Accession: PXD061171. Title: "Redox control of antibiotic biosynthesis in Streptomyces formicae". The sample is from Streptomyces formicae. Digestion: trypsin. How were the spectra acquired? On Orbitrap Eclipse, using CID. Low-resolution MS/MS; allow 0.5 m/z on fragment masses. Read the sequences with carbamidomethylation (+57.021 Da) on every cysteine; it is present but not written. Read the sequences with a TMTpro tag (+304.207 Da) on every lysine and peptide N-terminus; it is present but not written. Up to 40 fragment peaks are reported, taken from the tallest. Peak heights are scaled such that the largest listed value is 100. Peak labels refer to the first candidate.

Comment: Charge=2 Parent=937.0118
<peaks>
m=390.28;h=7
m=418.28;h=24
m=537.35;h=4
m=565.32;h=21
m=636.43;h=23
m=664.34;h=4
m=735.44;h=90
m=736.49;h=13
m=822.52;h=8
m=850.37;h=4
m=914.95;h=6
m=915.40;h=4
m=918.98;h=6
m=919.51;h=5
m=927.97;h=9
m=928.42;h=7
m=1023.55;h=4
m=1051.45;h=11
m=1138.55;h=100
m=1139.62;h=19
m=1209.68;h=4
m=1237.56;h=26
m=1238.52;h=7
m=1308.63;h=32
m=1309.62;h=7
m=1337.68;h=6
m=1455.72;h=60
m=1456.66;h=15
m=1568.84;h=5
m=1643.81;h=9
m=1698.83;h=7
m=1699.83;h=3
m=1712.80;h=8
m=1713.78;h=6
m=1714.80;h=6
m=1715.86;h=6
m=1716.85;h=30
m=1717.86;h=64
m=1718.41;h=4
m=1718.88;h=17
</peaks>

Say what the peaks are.
* 664.34 = y6
* 850.37 = y8
* 1051.45 = y10
* 1138.55 = y11
* 1237.56 = y12
* 1308.63 = y13
* 1455.72 = y14
* 418.28 = b1
* 565.32 = b2
* 636.43 = b3
* 822.52 = b5
* 1023.55 = b7
* 1209.68 = b9
* 1337.68 = b11
* 1698.83 = b14
* 1568.84 = b13-NH3
* 390.28 = a1
* 537.35 = a2
* 735.44 = b4 or y7
* 927.97 = prec-H2O^2+
* 1139.62 = y11 isotope
* 1238.52 = y12 isotope
* 1309.62 = y13 isotope
* 1456.66 = y14 isotope
* 1699.83 = b14 isotope

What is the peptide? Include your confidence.
LFAVSSNDAGAFTLR (very high, 99%)